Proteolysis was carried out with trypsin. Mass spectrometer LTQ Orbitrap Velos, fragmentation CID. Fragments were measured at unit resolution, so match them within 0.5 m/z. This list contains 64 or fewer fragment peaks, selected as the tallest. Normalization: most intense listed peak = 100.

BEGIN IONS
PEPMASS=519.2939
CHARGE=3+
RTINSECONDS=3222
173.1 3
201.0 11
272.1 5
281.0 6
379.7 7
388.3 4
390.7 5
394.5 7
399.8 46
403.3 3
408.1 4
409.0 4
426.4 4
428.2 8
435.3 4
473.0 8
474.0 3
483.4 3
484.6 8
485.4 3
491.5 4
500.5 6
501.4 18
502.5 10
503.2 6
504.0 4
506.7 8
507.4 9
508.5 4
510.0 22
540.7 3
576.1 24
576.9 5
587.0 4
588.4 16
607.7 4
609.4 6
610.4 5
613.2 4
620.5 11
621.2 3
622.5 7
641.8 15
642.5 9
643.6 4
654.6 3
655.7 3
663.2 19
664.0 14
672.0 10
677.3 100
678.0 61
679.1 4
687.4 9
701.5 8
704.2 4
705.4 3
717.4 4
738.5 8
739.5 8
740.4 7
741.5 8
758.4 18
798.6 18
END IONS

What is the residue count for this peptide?
16 amino acid residues.

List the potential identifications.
{"VNVATSDAPLSIALGK": 0.99}

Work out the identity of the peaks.
m/z 388.3: y4
m/z 399.8: y8^2+
m/z 435.3: y9^2+
m/z 501.4: y5
m/z 576.1: b12-H2O^2+
m/z 587.0: y12^2+
m/z 588.4: y6
m/z 620.5: b13^2+
m/z 622.5: y13^2+
m/z 672.0: y14^2+
m/z 677.3: b14^2+
m/z 687.4: b7
m/z 701.5: y7
m/z 758.4: b8
m/z 798.6: y8